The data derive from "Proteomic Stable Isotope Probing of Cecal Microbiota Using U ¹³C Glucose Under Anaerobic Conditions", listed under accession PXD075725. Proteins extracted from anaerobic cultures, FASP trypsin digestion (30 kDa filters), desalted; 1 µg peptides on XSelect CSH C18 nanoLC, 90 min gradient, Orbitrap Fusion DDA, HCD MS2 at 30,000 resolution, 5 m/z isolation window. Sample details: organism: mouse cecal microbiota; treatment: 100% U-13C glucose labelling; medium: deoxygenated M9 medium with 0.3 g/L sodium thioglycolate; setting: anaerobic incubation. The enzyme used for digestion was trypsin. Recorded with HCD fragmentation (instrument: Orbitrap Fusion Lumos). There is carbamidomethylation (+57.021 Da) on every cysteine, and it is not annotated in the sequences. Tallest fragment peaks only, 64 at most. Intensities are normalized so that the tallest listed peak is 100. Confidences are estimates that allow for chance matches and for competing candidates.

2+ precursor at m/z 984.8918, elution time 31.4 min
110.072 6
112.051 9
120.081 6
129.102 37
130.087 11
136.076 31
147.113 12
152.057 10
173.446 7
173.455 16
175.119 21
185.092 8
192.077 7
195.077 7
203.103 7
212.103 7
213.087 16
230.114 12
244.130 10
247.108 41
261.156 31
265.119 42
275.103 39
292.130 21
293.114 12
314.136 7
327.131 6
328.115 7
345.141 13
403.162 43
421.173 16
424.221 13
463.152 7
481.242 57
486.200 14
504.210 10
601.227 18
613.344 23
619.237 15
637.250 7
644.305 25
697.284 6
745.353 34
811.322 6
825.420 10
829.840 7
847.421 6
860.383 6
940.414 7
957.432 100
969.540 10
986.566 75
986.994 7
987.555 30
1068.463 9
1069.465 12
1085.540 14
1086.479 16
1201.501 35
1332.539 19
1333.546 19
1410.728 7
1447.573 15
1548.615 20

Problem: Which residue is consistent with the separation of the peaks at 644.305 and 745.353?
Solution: Peak-to-peak difference 101.048; matches threonine (T), residue mass 101.048.

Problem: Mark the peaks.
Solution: 129.102 y1-H2O | 130.087 y1-NH3 | 136.076 immonium Y | 147.113 y1 | 185.092 PD-CO internal | 212.103 QT-H2O internal | 213.087 PD internal | 230.114 QT internal | 244.130 y2-NH3 | 261.156 y2 | 265.119 a2 | 275.103 b2-H2O | 292.130 YQ internal | 293.114 b2 | 314.136 PDT internal | 327.131 QTD-H2O internal | 345.141 QTD internal | 403.162 b3-H2O | 421.173 b3 | 424.221 y3 | 463.152 TDMD internal | 481.242 y4 | 504.210 b4-H2O | 619.237 b5-H2O | 637.250 b5 | 644.305 y5 | 697.284 PDTYGY internal | 745.353 y6 | 829.840 y14-H2O^2 | 860.383 y7 | 940.414 y8-NH3 | 957.432 y8 | 1068.463 y9-H2O | 1069.465 y9-H2O 13C | 1086.479 y9 | 1201.501 y10 | 1332.539 y11 | 1333.546 y11 13C | 1447.573 y12 | 1548.615 y13

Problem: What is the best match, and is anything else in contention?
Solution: EYQTDMDEPDTYGYNK
Conf.: 0.99

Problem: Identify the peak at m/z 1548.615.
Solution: m/z 1548.615 is identified as y13, representing the last 13 residues (TDMDEPDTYGYNK), charge 1+.

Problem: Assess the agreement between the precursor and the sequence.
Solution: With a calculated m/z of 984.8938, the error comes to -2.1 ppm.

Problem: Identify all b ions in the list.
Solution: b2, b3 and b5.